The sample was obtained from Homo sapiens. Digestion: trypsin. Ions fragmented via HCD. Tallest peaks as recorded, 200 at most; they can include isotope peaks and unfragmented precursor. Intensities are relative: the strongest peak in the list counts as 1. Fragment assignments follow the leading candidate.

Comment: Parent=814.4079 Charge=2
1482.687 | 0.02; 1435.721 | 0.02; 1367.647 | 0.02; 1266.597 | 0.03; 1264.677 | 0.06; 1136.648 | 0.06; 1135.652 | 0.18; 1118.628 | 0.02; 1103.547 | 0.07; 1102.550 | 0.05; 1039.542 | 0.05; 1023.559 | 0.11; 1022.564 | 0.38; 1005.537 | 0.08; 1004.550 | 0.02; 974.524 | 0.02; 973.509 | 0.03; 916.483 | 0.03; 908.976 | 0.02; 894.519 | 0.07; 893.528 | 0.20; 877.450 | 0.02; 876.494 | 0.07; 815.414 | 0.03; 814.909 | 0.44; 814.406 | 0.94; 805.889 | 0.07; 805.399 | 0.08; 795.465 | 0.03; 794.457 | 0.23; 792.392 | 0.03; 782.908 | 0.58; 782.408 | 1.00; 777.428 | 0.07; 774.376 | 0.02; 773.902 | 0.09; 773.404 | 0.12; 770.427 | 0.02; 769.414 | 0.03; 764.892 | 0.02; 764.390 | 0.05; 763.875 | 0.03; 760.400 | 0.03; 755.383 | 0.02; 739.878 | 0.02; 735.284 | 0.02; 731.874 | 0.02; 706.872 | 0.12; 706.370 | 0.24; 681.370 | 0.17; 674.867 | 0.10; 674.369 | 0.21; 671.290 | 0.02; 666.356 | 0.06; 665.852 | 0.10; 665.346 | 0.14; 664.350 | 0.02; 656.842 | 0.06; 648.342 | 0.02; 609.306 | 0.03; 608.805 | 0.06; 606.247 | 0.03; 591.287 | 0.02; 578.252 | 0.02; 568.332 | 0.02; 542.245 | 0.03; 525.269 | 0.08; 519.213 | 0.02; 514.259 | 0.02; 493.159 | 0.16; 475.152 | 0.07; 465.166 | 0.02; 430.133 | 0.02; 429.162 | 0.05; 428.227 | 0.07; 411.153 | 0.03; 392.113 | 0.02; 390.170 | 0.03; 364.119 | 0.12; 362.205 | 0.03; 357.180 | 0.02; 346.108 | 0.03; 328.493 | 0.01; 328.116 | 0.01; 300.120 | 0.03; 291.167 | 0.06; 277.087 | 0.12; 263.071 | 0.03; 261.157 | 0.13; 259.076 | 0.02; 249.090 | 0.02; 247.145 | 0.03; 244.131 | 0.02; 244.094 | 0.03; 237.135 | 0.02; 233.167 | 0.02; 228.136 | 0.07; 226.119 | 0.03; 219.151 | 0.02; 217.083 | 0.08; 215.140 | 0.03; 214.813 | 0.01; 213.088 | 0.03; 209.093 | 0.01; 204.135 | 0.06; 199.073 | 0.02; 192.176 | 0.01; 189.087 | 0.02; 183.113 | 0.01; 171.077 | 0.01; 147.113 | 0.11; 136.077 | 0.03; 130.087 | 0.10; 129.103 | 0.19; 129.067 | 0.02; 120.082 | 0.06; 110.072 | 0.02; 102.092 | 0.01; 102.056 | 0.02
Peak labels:
precursor-CH4SO^2: 782.408
precursor^2: 814.406
precursor-CH4SO^2 M+1: 782.908
precursor^2 M+1: 814.909
y8: 1022.564
y11^2: 706.370
y6: 794.457
y11-CH4SO^2: 674.369
y7: 893.528
y1-H2O: 129.103
y9: 1135.652
y5: 681.370
b4: 493.159
y2: 261.157
int. M[+15.9949]E: 277.087
y11^2 M+1: 706.872
b3: 364.119
y1: 147.113
y8 M+1: 1023.559
y11-CH4SO^2 M+1: 674.867
y1-NH3: 130.087
b2: 217.083
precursor-H2O^2: 805.399
y8-NH3: 1005.537
y4: 525.269
y6-NH3: 777.428
precursor-NH3^2: 805.889
b9: 1103.547
b4-H2O: 475.152
y7-NH3: 876.494
y9 M+1: 1136.648
b9-CH4SO: 1039.542
b4-CH4SO: 429.162
b5-CH4SO: 542.245
b3-H2O: 346.108
y3: 362.205
y6 M+1: 795.465
y12^2: 763.875
int. M[+15.9949]EL: 390.170
b3-CH4SO: 300.120
imm Y: 136.077
b10: 1266.597
int. DM[+15.9949]: 263.071
precursor^2 M+2: 815.414
b5: 606.247
int. DM[+15.9949]E: 392.113
y8-H2O: 1004.550
a2: 189.087
a4: 465.166
a5: 578.252
y5-NH3: 664.350
int. M[+15.9949]E-CO: 249.090
y9-NH3: 1118.628
b11: 1367.647
y9^2: 568.332
y2-NH3: 244.131
b6-CH4SO: 671.290
b6: 735.284
int. M[+15.9949]ELE: 519.213
int. M[+15.9949]E-H2O: 259.076
b2-H2O: 199.073
imm E: 102.056
Putative peptide: TDM[+15.9949]ELEVLRYTNK (high)
Theoretical neutral mass: 1626.7923 Da | Matched intensity: 78% | Bonds covered: 12 of 12 | Protein match: Xaa-Pro dipeptidase (PEPD, P12955) | Order not fixed by the main ion series: none